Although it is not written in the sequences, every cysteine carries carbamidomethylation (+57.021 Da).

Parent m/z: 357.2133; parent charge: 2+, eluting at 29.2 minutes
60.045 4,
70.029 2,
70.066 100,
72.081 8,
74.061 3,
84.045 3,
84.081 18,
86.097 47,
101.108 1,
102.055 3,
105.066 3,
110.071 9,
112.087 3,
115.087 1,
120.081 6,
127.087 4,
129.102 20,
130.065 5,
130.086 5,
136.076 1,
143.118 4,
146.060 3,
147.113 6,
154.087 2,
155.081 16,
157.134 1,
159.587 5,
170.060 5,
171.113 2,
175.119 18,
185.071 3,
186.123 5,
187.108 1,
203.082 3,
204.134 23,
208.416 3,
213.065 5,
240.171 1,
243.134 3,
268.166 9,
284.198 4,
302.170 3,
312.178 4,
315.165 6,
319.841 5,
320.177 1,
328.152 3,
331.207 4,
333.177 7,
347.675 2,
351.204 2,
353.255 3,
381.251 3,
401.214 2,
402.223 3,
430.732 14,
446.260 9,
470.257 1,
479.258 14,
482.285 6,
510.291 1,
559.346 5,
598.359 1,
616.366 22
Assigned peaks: 147.11 [y1 +K]; 204.13 [y2 +G]; 333.18 [y3 +E]; 446.26 [y4 +L]; 559.35 [y5 +L]; 616.37 [y6 +G]; 155.08 [b2 +PG]; 268.17 [b3 +L]; 381.25 [b4 +L]; 510.29 [b5 +E]; 129.10 [y1-H2O]; 130.09 [y1-NH3]; 186.12 [y2-H2O]; 187.11 [y2-NH3]; 315.17 [y3-H2O]; 598.36 [y6-H2O]; 127.09 [a2]; 240.17 [a3]; 353.26 [a4]; 143.12 [internal GL-CO]; 171.11 [internal GL]; 243.13 [internal LE]; 284.20 [internal GLL]; 70.07 [imm(P)]; 84.05 [imm(E-H2O)]; 84.08 [imm(K-NH3)]; 86.10 [imm(L/I)]; 101.11 [imm(K)]; 102.06 [imm(E)]
Candidate sequences:
1. PGLLEGK (99%)
Formula: C32H56N8O10 | Precursor mass error: +0.1 ppm | Explained intensity: 68% | Bond coverage: 6 of 6 | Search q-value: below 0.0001 | Protein match: Enoyl-[acyl-carrier-protein] reductase [NADH] (RAM_25150, A0A9R0NZJ6) | Protein positions: 2-8 | Protein's organism: Amycolatopsis mediterranei | Neutral mass: 712.412 Da | Stretches of unproven order: none

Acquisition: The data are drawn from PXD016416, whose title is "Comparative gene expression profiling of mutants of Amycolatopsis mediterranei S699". Organism: Amycolatopsis mediterranei S699. Proteome profiling compares wild type Amycolatopsis mediterranei S699 with the mutant DCO#34, which produces 24-desmethylrifamycin B, at 42 h and 96 h of growth to study how rifamycin and its analog are made. A strain that does not produce the analog serves as negative control. Experimental condition: material: cells. Protein digestion was performed with trypsin. Instrument used: Q Exactive.